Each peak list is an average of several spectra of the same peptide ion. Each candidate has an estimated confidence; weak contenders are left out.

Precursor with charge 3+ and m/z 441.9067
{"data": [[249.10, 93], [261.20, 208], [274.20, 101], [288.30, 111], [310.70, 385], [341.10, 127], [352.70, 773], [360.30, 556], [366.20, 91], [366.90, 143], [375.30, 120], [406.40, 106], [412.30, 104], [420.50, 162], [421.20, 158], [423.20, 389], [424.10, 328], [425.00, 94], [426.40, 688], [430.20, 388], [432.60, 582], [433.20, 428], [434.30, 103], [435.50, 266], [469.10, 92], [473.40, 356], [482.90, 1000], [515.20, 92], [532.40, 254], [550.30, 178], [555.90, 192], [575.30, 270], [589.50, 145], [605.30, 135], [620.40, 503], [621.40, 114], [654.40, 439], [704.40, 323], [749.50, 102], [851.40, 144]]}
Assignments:
y2 +NK 261.20
y3 +V 360.30
y4 +I 473.40
y5 +F 620.40
y5++ 310.70
y6 +E 749.50
y6++ 375.30
b3 +RPS 341.10
b5 +SF 575.30
b5++ 288.30
b6 +E 704.40
b6++ 352.70
b7 +F 851.40
b7++ 426.40
b8++ +I 482.90
b9++ +V 532.40
b10++ +N 589.50
y6-H2O++ 366.20
y5 isotope 621.40
Sequences that fit:
  RPSSFEFIVNK: 99%
Calculated mass: 1322.6983 Da; Backbone bonds with an ion: 7 of 10; Species: Schizosaccharomyces pombe

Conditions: The sample was prepared from Schizosaccharomyces pombe. The fragmentation method was CID. MS2 resolution: low (0.5 m/z tolerance).